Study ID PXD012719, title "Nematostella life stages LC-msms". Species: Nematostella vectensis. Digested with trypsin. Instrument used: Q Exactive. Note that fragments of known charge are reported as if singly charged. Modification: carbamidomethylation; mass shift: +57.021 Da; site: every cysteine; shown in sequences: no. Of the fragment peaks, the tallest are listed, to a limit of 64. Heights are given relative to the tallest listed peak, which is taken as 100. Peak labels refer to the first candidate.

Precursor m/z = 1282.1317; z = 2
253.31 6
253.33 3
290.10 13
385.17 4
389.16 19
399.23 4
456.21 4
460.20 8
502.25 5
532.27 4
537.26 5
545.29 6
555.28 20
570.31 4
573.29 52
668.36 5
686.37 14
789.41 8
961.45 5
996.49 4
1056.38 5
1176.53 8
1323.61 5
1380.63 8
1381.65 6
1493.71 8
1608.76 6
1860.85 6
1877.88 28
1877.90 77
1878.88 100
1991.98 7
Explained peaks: 532.27 y5; 789.41 y8 +SAV; 961.45 y10 +GD; 1176.53 y12 +NT; 1323.61 y13 +F; 1380.63 y14 +G; 1493.71 y15 +L; 1608.76 y16 +D; 1877.88 y19 +PTA; 290.10 b3 +SSD; 389.16 b4 +V; 502.25 b5 +I; 573.29 b6 +A; 686.37 b7 +L; 1860.85 y19-NH3; 555.28 b6-H2O; 668.36 b7-H2O; 545.29 a6
Potential peptides:
  SSDVIALPTADLGFNTGDSAVNEAAK | confident, 99%
Modified residues: none | Theoretical neutral mass: 2562.2449 Da | Error: +1.5 ppm | Intensity explained: 48% | Backbone bonds with an ion: 13 of 25 | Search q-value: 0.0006 | Protein's organism: Nematostella vectensis | Observed mass: 2562.249 Da | Residues whose order the peaks leave open: S1-D3, P8-A10, N15-T16, G17-D18, S19-V21, N22-K26